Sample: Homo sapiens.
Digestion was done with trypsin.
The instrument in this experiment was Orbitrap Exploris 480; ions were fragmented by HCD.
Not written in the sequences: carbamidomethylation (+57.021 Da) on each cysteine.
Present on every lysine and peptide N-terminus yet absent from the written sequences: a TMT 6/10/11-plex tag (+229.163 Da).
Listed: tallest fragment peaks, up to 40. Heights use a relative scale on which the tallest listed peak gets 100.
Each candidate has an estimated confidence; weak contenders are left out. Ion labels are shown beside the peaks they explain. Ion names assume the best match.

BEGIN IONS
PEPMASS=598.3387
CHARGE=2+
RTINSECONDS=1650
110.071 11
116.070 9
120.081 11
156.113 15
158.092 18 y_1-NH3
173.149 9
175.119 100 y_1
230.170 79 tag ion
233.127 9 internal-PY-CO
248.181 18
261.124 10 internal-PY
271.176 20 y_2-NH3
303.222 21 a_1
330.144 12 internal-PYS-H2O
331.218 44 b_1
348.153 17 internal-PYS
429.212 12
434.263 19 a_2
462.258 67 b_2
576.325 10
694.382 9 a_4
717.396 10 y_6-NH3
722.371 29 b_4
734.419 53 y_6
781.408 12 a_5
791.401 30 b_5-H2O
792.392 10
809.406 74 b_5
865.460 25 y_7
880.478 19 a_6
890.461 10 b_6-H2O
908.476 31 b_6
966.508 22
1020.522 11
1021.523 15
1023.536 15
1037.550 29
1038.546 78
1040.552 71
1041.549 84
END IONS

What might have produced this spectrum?
- TMPYSVIR	0.99

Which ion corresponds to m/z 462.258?
The annotation at m/z 462.258 is b_2, which stands for the first 2 residues (TM), charge 1+.

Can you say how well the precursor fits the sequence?
Expected m/z 598.3390; deviation -0.4 ppm.

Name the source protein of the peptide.
Pregnancy zone protein (PZP, P20742), residues 803 to 810; the same sequence is also encoded elsewhere (other genes: 2).